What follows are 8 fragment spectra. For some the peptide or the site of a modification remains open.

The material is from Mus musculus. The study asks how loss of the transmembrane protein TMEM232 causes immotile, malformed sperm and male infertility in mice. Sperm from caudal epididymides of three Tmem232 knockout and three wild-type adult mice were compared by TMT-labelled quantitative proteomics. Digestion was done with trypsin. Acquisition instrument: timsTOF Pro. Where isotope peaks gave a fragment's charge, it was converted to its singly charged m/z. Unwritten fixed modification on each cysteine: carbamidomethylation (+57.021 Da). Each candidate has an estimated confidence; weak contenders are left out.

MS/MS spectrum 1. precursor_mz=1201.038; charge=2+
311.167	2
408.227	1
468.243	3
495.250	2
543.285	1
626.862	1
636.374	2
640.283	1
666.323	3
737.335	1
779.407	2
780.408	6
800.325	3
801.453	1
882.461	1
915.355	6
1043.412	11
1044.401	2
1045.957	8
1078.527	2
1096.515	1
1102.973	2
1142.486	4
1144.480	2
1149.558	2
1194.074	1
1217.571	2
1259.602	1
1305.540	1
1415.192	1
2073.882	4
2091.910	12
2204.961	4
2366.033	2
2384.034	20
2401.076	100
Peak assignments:
- 311.167: b3
- 408.227: b4
- 468.243: y4
- 495.250: b5
- 640.283: y6
- 666.323: b7
- 779.407: b8
- 800.325: y7
- 915.355: y8
- 1043.412: y9
- 1045.957: y19(2+)
- 1078.527: b11-18
- 1096.515: b11
- 1102.973: y20(2+)
- 1142.486: y10
- 1259.602: b12
- 1305.540: y11
- 2073.882: b20-18
- 2091.910: b20
- 2204.961: y20
- 2401.076: precursor
Top hit: (+26)-VANPSGNLTDTYVQDCGDGTYK, 0.85
Theoretical neutral mass: 2400.0540 Da
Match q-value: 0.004
Protein match: Filamin-A (Flna, Q8BTM8)
Residues the ladder does not order: V1-A2, G6-N7, T9-T11, G17-D18, G19-T20, Y21-K22

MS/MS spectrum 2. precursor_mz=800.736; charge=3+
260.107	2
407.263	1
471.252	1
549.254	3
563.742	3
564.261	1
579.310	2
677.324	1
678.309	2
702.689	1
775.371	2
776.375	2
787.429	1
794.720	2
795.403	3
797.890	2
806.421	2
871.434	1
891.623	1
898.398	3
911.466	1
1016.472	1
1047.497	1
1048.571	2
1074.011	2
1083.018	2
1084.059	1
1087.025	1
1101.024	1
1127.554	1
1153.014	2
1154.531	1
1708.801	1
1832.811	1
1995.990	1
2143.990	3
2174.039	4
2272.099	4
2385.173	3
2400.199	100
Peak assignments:
- 407.263: y3
- 471.252: b4
- 579.310: y5
- 794.720: precursor-18(3+)
- 797.890: b13(2+)
- 871.434: y14(2+)
- 1048.571: y9
- 1087.025: y18(2+)
- 1127.554: b19(2+)
- 1708.801: b14
- 2272.099: y19
- 2400.199: precursor
Top hit: KVNESTQNWHQLENIGN(deam)FIK, 0.85
Formula: C106H162N30O34
Theoretical neutral mass: 2399.1870 Da
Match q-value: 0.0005
Protein match: Calponin-1 (Cnn1, Q08091)
Residues the ladder does not order: N3-E4, S5-T6, Q7-Q11, L12-E13, G16-N17, F18-I19

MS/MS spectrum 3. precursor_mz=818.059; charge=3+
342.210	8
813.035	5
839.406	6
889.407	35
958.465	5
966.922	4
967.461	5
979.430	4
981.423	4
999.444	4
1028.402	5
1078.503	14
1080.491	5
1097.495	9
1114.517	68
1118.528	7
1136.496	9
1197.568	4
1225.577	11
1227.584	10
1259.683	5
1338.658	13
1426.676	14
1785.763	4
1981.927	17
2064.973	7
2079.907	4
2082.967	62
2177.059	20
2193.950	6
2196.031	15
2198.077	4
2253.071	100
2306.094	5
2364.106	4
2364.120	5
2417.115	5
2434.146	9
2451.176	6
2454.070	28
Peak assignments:
- 889.407: y7
- 979.430: b9
- 999.444: y8-18
- 1078.503: b10
- 1097.495: y9-17
- 1114.517: y9
- 1118.528: y19-17(2+)
- 1225.577: b11
- 1227.584: y10
- 1338.658: b12
- 1981.927: y16
- 2064.973: y17-18
- 2082.967: y17
- 2177.059: b19
- 2196.031: y18
- 2253.071: y19
- 2364.106: y20-17
Top hit: AQGLTEEDIVFLPQPDKCIQE plus a sodium ion in place of a proton (+21.982 Da), site not determined, 0.90
Protein match: Prostaglandin-H2 D-isomerase (Ptgds, O09114)

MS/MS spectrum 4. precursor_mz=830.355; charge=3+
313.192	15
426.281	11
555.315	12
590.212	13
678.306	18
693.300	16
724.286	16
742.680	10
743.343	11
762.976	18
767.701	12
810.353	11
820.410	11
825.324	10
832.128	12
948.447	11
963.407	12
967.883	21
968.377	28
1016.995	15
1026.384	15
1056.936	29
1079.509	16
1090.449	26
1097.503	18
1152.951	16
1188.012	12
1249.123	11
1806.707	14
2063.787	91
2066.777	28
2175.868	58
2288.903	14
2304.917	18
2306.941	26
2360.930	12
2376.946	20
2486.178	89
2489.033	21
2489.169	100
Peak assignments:
- 313.192: b3
- 555.315: b5
- 724.286: y6
- 948.447: b8
- 967.883: y16(2+)
- 968.377: y16(2+)+i
- 1026.384: y9
- 1090.449: y10-64
- 1152.951: y19(2+)
- 2063.787: y17
- 2304.917: y19
- 2489.033: precursor
Top hit: IAQLEEELEEEQGNMEAM(ox)SDR with a sodium ion in place of a proton (+21.982 Da); the site is not settled, 0.35

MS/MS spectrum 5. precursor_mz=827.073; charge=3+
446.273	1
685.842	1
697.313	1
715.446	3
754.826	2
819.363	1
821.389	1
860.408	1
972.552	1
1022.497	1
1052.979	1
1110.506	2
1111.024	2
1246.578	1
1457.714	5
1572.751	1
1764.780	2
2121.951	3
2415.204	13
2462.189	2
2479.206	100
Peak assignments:
- 446.273: y4
- 685.842: y12(2+)
- 697.313: b11(2+)
- 715.446: y7
- 754.826: b12(2+)
- 821.389: precursor-17(3+)
- 1022.497: b8
- 1246.578: b10
- 1457.714: y13
- 1572.751: y14
- 1764.780: b14
- 2479.206: precursor
Top hit: TRPEFYLN(deam)SHM(ox)DQQGVISAIR, 0.85
Formula: C107H167N31O35S
Theoretical neutral mass: 2478.1962 Da
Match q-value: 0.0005
Protein match: Collagen alpha-3(VI) chain (Col6a3, E9PWQ3)
Residues the ladder does not order: T1-L7, G15-I17, S18-R21

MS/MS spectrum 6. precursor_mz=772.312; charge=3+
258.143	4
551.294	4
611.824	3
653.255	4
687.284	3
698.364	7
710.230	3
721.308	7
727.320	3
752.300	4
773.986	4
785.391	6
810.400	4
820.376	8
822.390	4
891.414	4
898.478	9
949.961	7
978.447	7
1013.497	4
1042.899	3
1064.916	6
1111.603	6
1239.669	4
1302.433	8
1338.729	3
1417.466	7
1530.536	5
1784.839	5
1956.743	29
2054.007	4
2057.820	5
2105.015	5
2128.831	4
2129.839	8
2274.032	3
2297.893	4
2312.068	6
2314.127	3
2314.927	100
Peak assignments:
- 258.143: b3
- 551.294: y4
- 698.364: y5
- 785.391: y6
- 898.478: y7
- 1013.497: y8
- 1064.916: y18(2+)
- 1302.433: b12
- 1417.466: b13
- 1530.536: b14
- 1956.743: y16
- 2128.831: y18
- 2129.839: y18+i
- 2314.927: precursor
Top hit: SVATPEGECSMDDLSFYVNR + a calcium ion in place of two protons (+37.947 Da) (site open), 0.40

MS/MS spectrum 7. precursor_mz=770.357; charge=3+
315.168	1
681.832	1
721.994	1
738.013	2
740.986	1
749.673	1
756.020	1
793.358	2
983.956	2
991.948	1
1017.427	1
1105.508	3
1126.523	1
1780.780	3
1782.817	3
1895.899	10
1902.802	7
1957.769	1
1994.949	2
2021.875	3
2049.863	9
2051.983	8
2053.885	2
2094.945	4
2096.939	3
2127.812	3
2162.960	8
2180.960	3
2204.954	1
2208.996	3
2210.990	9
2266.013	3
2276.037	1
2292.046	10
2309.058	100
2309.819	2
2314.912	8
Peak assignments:
- 315.168: a3
- 983.956: y16(2+)
- 1105.508: y18(2+)
- 1902.802: b16
- 2021.875: a17
- 2049.863: b17
- 2162.960: b18
- 2309.058: precursor
Top hit: VNESTQNWHQLENIGNFIK + a calcium ion in place of two protons (+37.947 Da) (site open), 0.40

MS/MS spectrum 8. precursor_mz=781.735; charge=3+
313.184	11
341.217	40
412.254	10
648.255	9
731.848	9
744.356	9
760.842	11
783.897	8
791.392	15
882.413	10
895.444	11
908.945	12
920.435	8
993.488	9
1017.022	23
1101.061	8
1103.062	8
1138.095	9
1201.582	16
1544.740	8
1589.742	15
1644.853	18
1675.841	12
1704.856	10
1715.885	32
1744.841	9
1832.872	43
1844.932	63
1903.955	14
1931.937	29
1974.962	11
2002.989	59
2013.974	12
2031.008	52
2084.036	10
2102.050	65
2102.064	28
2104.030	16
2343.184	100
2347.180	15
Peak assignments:
- 313.184: b4
- 341.217: y3
- 412.254: y4
- 791.392: y7
- 920.435: y8
- 993.488: b19-17(2+)
- 1101.061: y20(2+)
- 1644.853: y15
- 1715.885: y16
- 1832.872: b17
- 1844.932: y17
- 1903.955: a18
- 1931.937: b18
- 2002.989: b19
- 2013.974: y18-17
- 2031.008: y18
- 2084.036: y19-18
- 2102.050: y19
- 2343.184: precursor
Top hit: AAVAWEAGKPLSIEEIEVAPPK, carrying a calcium ion in place of two protons (+37.947 Da) at an undetermined site, 0.90
Protein match: Alcohol dehydrogenase class-3 (Adh5, P28474)